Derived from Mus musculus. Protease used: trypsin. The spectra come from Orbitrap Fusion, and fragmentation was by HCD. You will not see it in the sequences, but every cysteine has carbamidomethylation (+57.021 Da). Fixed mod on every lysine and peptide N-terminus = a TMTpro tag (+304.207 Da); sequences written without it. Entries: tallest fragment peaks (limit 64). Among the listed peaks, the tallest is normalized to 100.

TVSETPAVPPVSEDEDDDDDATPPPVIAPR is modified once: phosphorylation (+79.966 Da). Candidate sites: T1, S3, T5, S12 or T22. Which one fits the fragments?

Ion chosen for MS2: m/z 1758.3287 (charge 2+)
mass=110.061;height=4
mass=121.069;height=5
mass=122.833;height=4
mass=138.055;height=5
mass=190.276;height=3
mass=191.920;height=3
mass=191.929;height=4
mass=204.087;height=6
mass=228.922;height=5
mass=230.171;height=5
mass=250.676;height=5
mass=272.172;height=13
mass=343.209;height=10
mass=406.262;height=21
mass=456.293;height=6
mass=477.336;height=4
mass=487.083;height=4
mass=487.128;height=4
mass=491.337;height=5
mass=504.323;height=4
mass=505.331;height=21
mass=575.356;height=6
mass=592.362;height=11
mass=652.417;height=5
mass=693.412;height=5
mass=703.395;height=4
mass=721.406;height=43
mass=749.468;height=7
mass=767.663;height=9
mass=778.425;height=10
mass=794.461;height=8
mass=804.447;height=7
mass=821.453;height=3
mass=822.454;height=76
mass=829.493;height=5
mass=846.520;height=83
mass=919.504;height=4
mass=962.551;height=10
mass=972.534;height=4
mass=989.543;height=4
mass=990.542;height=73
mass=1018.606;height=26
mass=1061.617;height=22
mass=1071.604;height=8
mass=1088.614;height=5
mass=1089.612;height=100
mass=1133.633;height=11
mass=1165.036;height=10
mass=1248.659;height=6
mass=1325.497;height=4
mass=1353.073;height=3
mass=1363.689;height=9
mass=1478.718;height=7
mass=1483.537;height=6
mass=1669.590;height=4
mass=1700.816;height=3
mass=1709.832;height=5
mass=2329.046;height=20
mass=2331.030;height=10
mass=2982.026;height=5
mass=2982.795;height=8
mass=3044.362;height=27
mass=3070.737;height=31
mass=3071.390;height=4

Take b5 at 822.454, b7 at 990.542 and b8 at 1089.612: this evidence fits S12 and not T5. Supporting ion data: b5 at 822.454, b7 at 990.542 and b8 at 1089.612. Fit: S12, not S3. Placement on S12 fits y10 at 1018.606, y11 at 1133.633 and y13 at 1363.689; placement on T22 does not. Site assignment: S12 (TVSETPAVPPVS[Phospho]EDEDDDDDATPPPVIAPR).

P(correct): 99%
Ion assignments:
272.172 y2
343.209 y3
406.262 b1
456.293 y4
477.336 a2
504.323 int(PPPVI)
505.331 b2
575.356 int(PPPVIA)
592.362 b3
652.417 y6
693.412 a4
703.395 b4-H2O
721.406 b4
749.468 y7
794.461 a5
804.447 b5-H2O
822.454 b5
829.493 y8-NH3
846.520 y8
919.504 b6
962.551 a7
972.534 b7-H2O
990.542 b7
1018.606 y10
1061.617 a8
1071.604 b8-H2O
1089.612 b8
1133.633 y11
1165.036 y22-H3PO4++
1248.659 y12
1363.689 y13
1478.718 y14
2329.046 y22-H3PO4